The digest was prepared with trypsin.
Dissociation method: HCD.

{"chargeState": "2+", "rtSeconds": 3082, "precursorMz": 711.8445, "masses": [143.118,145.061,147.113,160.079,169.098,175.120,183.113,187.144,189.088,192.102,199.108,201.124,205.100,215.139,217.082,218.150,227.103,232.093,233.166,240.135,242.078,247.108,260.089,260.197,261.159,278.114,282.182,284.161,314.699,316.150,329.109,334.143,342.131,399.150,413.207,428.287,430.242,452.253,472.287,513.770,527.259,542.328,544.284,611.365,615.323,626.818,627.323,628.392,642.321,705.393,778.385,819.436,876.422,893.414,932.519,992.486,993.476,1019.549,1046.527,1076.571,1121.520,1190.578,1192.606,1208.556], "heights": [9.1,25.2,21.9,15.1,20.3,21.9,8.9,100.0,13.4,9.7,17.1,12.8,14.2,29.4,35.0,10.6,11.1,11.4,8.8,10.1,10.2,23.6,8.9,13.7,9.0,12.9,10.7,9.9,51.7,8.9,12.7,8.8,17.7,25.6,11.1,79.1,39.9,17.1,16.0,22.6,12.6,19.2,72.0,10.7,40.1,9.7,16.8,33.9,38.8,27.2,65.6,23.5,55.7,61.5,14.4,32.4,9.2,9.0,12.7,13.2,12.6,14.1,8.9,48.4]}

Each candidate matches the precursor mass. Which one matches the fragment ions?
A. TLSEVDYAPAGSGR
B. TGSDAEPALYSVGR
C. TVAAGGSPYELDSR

The answer is A. The counts of b and y ions that match are 9 for A, 1 for B and 3 for C.

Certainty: 99%
Annotated peaks: 175.120: y1 | 544.284: y6 | 615.323: y7 | 778.385: y8 | 893.414: y9 | 992.486: y10 | 1121.520: y11 | 1208.556: y12 | 215.139: b2 | 527.259: y6-NH3 | 284.161: b3-H2O | 413.207: b4-H2O | 187.144: a2 | 240.135: int. APA | 316.150: int. SEV